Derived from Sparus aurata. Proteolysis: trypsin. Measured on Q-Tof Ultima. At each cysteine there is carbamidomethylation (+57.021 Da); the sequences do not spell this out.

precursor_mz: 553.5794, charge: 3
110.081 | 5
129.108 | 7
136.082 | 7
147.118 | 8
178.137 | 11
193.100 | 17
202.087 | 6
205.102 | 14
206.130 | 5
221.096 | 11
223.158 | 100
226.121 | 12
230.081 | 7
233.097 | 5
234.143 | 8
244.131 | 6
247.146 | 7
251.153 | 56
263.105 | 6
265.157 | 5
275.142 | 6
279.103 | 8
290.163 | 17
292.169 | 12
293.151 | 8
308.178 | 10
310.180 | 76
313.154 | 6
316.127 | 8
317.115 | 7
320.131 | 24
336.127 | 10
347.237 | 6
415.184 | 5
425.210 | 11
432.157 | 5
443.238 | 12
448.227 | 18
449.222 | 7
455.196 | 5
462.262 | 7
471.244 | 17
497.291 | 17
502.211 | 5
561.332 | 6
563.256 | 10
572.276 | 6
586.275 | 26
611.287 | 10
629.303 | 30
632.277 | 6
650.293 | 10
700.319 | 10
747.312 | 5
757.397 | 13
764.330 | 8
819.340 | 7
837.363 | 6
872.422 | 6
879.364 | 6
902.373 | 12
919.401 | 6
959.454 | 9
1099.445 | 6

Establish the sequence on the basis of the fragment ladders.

The 3+ precursor ion, m/z 553.5794, has neutral mass 1657.716 Da.

The y series is read from the C-terminus and starts from water plus a proton (19.018):
y1 147.118: +128.100 = K
y2 310.180: +163.062 = Y
y3 425.210: +115.030 = D
y4 572.276: +147.066 = F
y5 629.303: +57.027 = G
y6 757.397: +128.094 = K
y7 872.422: +115.025 = D
y8 959.454: +87.032 = S
Last y -> MH+ (whole peptide): 699.27 = a gap (residues unknown)

b fragments, read from the N-terminus, starting with one proton (1.007):
b2 251.153: +250.146 = tentatively H + L/I, order unknown
b3 308.178: +57.025 = G
b4 471.244: +163.066 = Y
b5 586.275: +115.031 = D
b6 700.319: +114.044 = N
b8 902.373: +202.054 = tentatively D + S, order unknown

Together the steps give (250.146 Da)GYDNSDKGFDYK, with each open stretch written as its mass.

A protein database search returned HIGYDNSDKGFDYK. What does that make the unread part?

HI weighs 250.143, for the gap of 250.146.
Its calculated mass is 1657.737 Da, and the precursor gives 1657.716.

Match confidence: 99%
Assigned peaks:
* 147.118 = y1
* 310.180 = y2
* 425.210 = y3
* 572.276 = y4
* 629.303 = y5
* 757.397 = y6
* 872.422 = y7
* 959.454 = y8
* 251.153 = b2
* 308.178 = b3
* 471.244 = b4
* 586.275 = b5
* 700.319 = b6
* 902.373 = b8
* 292.169 = y2-H2O
* 293.151 = y2-NH3
* 611.287 = y5-H2O
* 290.163 = b3-H2O
* 223.158 = a2
* 193.100 = internal GY-CO
* 202.087 = internal NS
* 205.102 = internal GF
* 221.096 = internal GY
* 230.081 = internal DN
* 244.131 = internal DK
* 263.105 = internal FD
* 279.103 = internal YD
* 317.115 = internal DNS
* 320.131 = internal GFD
* 336.127 = internal GYD
* 448.227 = internal DKGF